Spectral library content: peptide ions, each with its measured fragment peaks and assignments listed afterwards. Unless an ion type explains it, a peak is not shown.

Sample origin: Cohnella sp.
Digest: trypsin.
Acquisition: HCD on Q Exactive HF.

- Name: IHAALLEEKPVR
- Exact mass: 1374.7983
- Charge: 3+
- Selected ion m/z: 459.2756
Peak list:
peak 102.056 24 immonium E
peak 110.072 45 immonium H
peak 143.082 12 int. AA
peak 157.134 17 int. AL-CO
peak 175.120 40 y1
peak 185.129 9 int. AL
peak 186.125 8 y3^2
peak 197.129 17 int. PV
peak 209.104 10 int. HA
peak 223.156 14 a2
peak 251.151 50 b2
peak 256.165 18 int. AAL
peak 305.688 11 y5-H2O^2
peak 314.694 8 y5^2
peak 322.190 12 b3
peak 371.241 65 y3
peak 393.227 12 b4
peak 421.580 100 y11^3
peak 435.757 16 y7^2
peak 492.302 13 y8^2
peak 499.336 19 y4
peak 506.310 23 b5
peak 527.817 20 y9^2
peak 563.335 52 y10^2
peak 628.382 25 y5
peak 631.866 13 y11^2
peak 757.420 30 y6
peak 870.505 18 y7
Confidence in the match: high, 99%

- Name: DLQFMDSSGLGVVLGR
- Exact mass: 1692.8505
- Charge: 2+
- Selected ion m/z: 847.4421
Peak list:
peak 101.071 100 immonium Q
peak 120.081 79 immonium F
peak 175.120 83 y1
peak 201.124 93 a2
peak 229.119 47 b2
peak 232.141 34 y2
peak 345.228 33 y3
peak 357.178 84 b3
peak 444.297 35 y4
peak 504.244 25 b4
peak 600.382 57 y6
peak 770.499 24 y8
peak 837.339 22 b7
peak 838.414 21 precursor-H2O^2
peak 838.927 24 precursor-NH3^2
peak 857.522 24 y9
peak 944.551 42 y10
peak 1059.584 70 y11
peak 1190.618 73 y12
peak 1337.701 63 y13
Confidence in the match: fairly high, 90%

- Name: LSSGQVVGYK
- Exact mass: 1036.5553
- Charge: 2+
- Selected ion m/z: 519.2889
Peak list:
peak 101.072 15 immonium Q
peak 129.102 56 y1-H2O
peak 130.087 29 y1-NH3
peak 136.076 29 immonium Y
peak 147.113 53 y1
peak 173.129 92 a2
peak 175.072 7 int. SS
peak 183.114 13 b2-H2O
peak 201.124 67 b2
peak 270.145 9 b3-H2O
peak 273.121 13 int. SGQ
peak 310.178 9 y2
peak 367.199 49 y3
peak 372.188 15 int. SGQV
peak 410.222 18 y8-H2O^2
peak 448.254 16 y4-H2O
peak 466.269 39 y4
peak 565.338 26 y5
peak 693.391 10 y6
peak 750.415 29 y7
peak 837.448 100 y8
peak 906.469 8 y9-H2O
peak 924.480 89 y9
Confidence in the match: high, 99%